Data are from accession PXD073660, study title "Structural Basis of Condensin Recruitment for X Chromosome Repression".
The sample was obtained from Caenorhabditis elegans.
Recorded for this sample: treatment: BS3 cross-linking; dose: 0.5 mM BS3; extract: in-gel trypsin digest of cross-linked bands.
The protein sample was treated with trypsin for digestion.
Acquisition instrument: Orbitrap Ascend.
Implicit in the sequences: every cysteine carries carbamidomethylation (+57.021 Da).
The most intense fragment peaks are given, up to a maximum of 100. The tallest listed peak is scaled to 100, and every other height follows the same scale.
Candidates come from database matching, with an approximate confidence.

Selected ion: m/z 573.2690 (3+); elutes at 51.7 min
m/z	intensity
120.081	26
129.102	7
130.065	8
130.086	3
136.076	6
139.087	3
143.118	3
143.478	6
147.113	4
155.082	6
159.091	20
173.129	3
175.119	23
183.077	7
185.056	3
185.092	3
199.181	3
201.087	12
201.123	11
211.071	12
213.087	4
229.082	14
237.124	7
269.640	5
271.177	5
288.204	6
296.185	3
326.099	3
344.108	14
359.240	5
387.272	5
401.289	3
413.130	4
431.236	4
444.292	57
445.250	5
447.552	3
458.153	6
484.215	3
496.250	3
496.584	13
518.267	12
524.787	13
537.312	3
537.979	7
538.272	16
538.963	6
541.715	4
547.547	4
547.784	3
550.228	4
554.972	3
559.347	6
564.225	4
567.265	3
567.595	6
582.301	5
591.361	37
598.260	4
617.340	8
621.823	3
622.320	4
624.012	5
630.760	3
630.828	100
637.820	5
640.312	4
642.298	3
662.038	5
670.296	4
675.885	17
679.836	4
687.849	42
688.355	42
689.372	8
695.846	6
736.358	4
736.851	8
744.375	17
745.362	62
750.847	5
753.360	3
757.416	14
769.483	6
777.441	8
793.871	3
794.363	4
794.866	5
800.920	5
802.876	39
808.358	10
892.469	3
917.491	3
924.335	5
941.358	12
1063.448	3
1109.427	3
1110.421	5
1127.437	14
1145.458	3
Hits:
  [Acetyl]-ADDNPDRDWFGVIR (confidence 85%)
Formula: C75H108N22O25; Calculated monoisotopic mass: 1716.7856 Da; Backbone bonds with an ion: 13 of 13; From protein: Condensin complex subunit 1 (dpy-28, Q9U2M1); Position in protein: 940-953; Neutral mass: 1716.785 Da
What each peak is: 120.081: Imm-F, 159.091: Imm-W, 175.119: y1, 185.092: int(PD-CO), 201.087: a2, 211.071: b2-H2O, 213.087: int(PD), 229.082: b2, 271.177: y2-NH3, 288.204: y2, 296.185: y5^2, 326.099: b3-H2O, 344.108: b3, 387.272: y3, 444.292: y4, 458.153: b4, 484.215: int(PDRD), 524.787: y8^2, 564.225: b9^2, 567.265: prec-H2O^3, 567.595: prec-NH3^3, 582.301: y9^2, 591.361: y5, 621.823: y10-H2O^2, 622.320: y10-NH3^2, 630.828: y10^2, 670.296: int(PDRDW), 687.849: y11^2, 688.355: y11^2+i, 736.358: y12-H2O^2, 736.851: y12-NH3^2, 745.362: y12^2, 777.441: y6, 793.871: y13-H2O^2, 794.363: y13-NH3^2, 794.866: y13-NH3^2+i, 802.876: y13^2, 892.469: y7, 924.335: b8-NH3, 941.358: b8, 1109.427: b9-H2O, 1110.421: b9-NH3, 1127.437: b9